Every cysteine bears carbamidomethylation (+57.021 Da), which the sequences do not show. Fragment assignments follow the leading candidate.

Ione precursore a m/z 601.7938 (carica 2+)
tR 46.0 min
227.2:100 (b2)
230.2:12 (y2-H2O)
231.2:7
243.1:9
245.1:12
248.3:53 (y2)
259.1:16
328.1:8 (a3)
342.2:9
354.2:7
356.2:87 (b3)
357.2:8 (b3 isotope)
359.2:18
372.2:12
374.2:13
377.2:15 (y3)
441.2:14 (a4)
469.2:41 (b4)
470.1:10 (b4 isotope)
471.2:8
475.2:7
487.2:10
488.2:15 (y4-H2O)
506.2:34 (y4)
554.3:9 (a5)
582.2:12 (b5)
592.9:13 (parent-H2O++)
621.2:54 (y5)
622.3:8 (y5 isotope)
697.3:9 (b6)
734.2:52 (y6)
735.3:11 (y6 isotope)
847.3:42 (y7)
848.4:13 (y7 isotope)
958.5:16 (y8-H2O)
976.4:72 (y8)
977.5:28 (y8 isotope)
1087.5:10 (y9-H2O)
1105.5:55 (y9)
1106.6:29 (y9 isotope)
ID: PEELIDEETK
Probability correct: 0.99
Modified residues: none
Formula: C51H83N11O22
Error: +1.4 ppm
Bonds covered: 8 of 9
Protein: S-adenosylmethionine synthase (metK, P54419)
Protein positions: 227-236
Order taken from the database: T9-K10

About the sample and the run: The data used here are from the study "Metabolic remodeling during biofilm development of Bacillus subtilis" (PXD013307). Sample from Bacillus subtilis subsp. subtilis NCIB 3610 = ATCC 6051 = DSM 10. The sample: strain: NCIB 3610; material: pellicle biofilm cells; time: 32 h. The proteins were cleaved with trypsin. Method used for fragmentation: HCD. Fragment m/z values are accurate only to about 0.5.